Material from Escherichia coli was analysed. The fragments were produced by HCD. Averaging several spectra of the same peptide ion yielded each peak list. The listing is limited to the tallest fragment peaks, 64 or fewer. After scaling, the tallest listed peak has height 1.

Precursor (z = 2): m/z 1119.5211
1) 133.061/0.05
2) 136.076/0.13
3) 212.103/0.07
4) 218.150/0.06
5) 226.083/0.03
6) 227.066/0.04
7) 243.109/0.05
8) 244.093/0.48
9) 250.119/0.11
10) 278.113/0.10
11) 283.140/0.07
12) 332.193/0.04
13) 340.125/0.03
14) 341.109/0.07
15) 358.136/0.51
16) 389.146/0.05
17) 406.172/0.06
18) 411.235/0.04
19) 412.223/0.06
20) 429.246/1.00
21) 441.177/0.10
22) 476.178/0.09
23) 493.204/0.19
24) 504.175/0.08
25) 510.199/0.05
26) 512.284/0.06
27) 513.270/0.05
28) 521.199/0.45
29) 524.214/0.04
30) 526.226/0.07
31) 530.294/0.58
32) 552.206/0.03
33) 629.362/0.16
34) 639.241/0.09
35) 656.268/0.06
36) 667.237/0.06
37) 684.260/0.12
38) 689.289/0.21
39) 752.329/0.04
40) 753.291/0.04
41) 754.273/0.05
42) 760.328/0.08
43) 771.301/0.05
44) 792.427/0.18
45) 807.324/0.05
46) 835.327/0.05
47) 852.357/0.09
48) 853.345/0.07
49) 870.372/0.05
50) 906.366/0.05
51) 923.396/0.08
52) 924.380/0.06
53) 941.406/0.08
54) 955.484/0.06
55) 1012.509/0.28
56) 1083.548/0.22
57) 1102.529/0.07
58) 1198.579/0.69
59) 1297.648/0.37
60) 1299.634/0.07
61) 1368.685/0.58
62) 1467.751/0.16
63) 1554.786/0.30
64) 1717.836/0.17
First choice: DQNYYSVAVN[Deamidated]AGYYVTPNAK - 0.99
Modifications: deamidation on N10
Chemical formula: C101H144N24O34
Theoretical neutral mass: 2237.0277 Da
Explained intensity: 89%
Source protein: Protease 7 (ompT, P09169)
Order taken from the database: D1-Q2, A19-K20
What each peak is: 136.076 imm(Y); 212.103 int PN; 218.150 y2; 226.083 b2-H2O; 227.066 b2-NH3; 243.109 int QN; 244.093 b2; 250.119 int NY-CO; 278.113 int NY; 283.140 int PNA; 332.193 y3; 340.125 b3-H2O; 341.109 b3-NH3; 358.136 b3; 406.172 int QNY; 411.235 y4-H2O; 412.223 y4-NH3; 429.246 y4; 441.177 int NYY; 493.204 a4; 504.175 b4-NH3; 512.284 y5-H2O; 513.270 y5-NH3; 521.199 b4; 530.294 y5; 629.362 y6; 656.268 a5; 667.237 b5-NH3; 684.260 b5; 753.291 b6-H2O; 754.273 b6-NH3; 771.301 b6; 792.427 y7; 852.357 b7-H2O; 853.345 b7-NH3; 870.372 b7; 923.396 b8-H2O; 924.380 b8-NH3; 941.406 b8; 955.484 y8; 1012.509 y9; 1083.548 y10; 1198.579 y11; 1297.648 y12; 1368.685 y13; 1467.751 y14; 1554.786 y15; 1717.836 y16